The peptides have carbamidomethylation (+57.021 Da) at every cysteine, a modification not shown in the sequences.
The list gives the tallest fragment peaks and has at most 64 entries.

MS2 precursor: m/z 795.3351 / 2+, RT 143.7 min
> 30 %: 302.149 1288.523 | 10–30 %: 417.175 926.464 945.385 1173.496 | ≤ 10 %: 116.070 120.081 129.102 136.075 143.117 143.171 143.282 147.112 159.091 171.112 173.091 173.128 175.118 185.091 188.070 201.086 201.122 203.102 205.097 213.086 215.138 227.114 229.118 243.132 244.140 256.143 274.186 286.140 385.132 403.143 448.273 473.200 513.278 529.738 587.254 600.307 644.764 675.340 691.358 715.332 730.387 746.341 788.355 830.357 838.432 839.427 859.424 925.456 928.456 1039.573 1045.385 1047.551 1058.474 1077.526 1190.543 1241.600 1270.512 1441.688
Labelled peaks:
- immonium W, 159.091
- int. TA, 173.091
- int. DP-CO, 185.091
- int. DL-CO, 201.122
- y1, 205.097
- int. DP, 213.086
- b2-NH3, 227.114
- int. DL, 229.118
- b2, 244.140
- y2, 302.149
- y3, 417.175
- b9++, 473.200
- b5, 513.278
- b10++, 529.738
- b11++, 587.254
- b6, 600.307
- b12++, 644.764
- b7, 715.332
- b8, 830.357
- b9, 945.385
- b10, 1058.474
- b11, 1173.496
- b12-H2O, 1270.512
- b12, 1288.523
Proposed peptide: SRPTASDDDLDDPW
Assignment confidence: 0.99
Could also be: none close
Modified residues: none; Error: -5.3 ppm; Explained intensity: 72%; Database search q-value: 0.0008; Residues the ladder does not order: S1-R2, P3-A5

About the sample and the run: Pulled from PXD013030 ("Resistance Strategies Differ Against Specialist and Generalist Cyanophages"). Digested with trypsin. Peptides were fragmented with HCD and the spectra were recorded on Q Exactive.